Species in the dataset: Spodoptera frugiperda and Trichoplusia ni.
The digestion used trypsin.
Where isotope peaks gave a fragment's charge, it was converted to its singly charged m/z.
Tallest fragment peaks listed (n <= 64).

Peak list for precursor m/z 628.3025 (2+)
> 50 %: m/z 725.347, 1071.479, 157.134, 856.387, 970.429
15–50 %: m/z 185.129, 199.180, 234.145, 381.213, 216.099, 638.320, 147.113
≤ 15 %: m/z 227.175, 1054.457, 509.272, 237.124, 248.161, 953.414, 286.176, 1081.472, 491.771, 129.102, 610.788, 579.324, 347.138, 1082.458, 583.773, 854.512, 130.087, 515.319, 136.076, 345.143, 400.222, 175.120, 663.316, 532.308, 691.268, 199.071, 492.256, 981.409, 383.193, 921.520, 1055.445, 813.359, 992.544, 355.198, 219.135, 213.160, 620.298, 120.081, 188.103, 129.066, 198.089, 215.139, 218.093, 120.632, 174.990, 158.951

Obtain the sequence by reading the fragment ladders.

The precursor, m/z 628.3025 with charge state 2+, has neutral mass 1254.590 Da.

The y ladder begins at 19.018 (water plus a proton) and is read from the C-terminus:
y1 147.113: +128.095 = K
y2 234.145: +87.032 = S
y3 381.213: +147.068 = F
y4 509.272: +128.059 = Q
y5 638.320: +129.048 = E
y6 725.347: +87.027 = S
y7 856.387: +131.040 = M
y8 970.429: +114.042 = N
y9 1071.479: +101.050 = T
What is left from the last y ion to MH+: 184.12 = a gap that could be A + L/I

For the b series, read from the N-terminus and start from a proton (1.007):
b2 185.129: +184.122 = a gap that could be A + L/I
b3 286.176: +101.047 = T
b4 400.222: +114.046 = N

Sequence with mass gaps: [184.122]TNMSEQFSK.

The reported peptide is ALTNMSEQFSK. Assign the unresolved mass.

The gap of 184.122 is AL, calculated 184.121.
The peptide's calculated mass is 1254.591 Da.

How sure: near certain, 99%
Interpreted peaks: 120.081 Imm-F, 129.102 y1-H2O, 130.087 y1-NH3, 147.113 y1, 157.134 a2, 185.129 b2, 188.103 int TN-CO, 198.089 int TN-H2O, 215.139 int LT, 216.099 int TN, 234.145 y2, 286.176 b3, 345.143 int SEQ, 347.138 int TNM, 381.213 y3, 383.193 b4-NH3, 400.222 b4, 509.272 y4, 638.320 y5, 725.347 y6, 856.387 y7, 970.429 y8, 1054.457 y9-NH3, 1071.479 y9